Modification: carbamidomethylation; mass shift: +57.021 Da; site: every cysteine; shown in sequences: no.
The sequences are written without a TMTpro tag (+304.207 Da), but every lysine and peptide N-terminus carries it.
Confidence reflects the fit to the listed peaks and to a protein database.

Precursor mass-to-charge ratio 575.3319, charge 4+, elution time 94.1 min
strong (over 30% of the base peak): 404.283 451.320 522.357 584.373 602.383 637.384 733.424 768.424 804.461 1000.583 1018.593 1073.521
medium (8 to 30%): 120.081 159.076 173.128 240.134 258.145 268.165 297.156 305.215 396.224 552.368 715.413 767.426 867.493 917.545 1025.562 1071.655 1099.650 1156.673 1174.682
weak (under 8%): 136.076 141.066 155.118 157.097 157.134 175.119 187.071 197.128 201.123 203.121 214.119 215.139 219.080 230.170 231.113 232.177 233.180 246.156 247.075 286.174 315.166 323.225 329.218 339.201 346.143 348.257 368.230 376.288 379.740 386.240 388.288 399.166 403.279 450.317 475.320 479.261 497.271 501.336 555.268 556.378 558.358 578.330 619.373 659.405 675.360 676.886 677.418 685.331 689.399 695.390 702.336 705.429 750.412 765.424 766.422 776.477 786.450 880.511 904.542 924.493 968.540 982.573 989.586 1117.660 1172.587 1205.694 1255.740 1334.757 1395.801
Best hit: VPTMALTVGVGTVMDAK 99%
PTMs: only the fixed ones
Elemental formula: C89[13C]14H178N20[15N]4O29S2
Precursor error: +0.0 ppm
Explained intensity: 75%
Backbone bonds with an ion: 16 of 16
Precursor neutral mass: 2297.298 Da
Peak labels:
451.32  y1
522.36  y2
637.38  y3
768.42  y4
867.49  y5
968.54  y6
1025.56  y7
404.28  b1
501.34  b2
602.38  b3
733.42  b4
804.46  b5
917.55  b6
1018.59  b7
1117.66  b8
1174.68  b9
619.37  y3-H2O
750.41  y4-H2O
584.37  b3-H2O
715.41  b4-H2O
786.45  b5-H2O
1000.58  b7-H2O
1099.65  b8-H2O
1156.67  b9-H2O
1255.74  b10-H2O
376.29  a1
705.43  a4
141.07  int. GT-H2O
157.10  int. VG
159.08  int. GT
173.13  int. TV-CO
187.07  int. DA
197.13  int. LT-H2O
201.12  int. TV
214.12  int. GVG
215.14  int. LT
219.08  int. MD-CO
240.13  int. TVG-H2O
247.08  int. MD
258.15  int. TVG
268.17  int. ALT-H2O
286.17  int. ALT
315.17  int. GVGT
346.14  int. VMD
305.22  intact tag

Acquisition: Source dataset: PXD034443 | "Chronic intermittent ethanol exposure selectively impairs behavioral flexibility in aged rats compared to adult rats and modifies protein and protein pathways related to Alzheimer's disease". Organism(s): Rattus norvegicus. Conditions of this sample: material: hippocampus; time: aged (70 weeks old at start); tmt mix: ethanol gavage and water gavage rats; fraction: 5. enzyme=trypsin. The instrument used was Q Exactive HF.